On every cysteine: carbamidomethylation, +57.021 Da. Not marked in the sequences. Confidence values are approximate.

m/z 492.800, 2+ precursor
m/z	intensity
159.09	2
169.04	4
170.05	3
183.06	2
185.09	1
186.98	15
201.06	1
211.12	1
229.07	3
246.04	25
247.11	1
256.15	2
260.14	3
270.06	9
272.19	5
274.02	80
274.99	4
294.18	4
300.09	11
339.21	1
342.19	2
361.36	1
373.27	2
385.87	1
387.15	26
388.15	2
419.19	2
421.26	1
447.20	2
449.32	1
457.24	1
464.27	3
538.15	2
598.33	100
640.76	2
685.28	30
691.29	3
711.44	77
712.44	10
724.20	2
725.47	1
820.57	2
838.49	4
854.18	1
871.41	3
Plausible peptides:
1) SWLPQLLK: 99%
Chemical formula: C48H77N11O11
Explained intensity: 74%
Bonds covered: 5 of 7
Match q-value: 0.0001
Order taken from the database: S1-W2, P4-Q5
Annotated peaks: 260.14: y2+ | 373.27: y3+ | 598.33: y5+ | 300.09: y5++ | 711.44: y6+ | 274.02: b2+ | 387.15: b3+ | 838.49: b7+ | 246.04: a2+ | 159.09: imm. W | 388.15: b3+ isotope | 712.44: y6+ isotope

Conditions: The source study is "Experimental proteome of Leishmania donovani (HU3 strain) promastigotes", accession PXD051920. Sample organism: Leishmania donovani. Sample details: strain: HU3; material: promastigote cells; time: mid-logarithmic growth phase; medium: RPMI with 10% fetal bovine serum and hemin. Proteins were digested with trypsin. MS/MS acquired on LTQ Orbitrap Velos. Expect fragment mass errors of up to 0.5 m/z.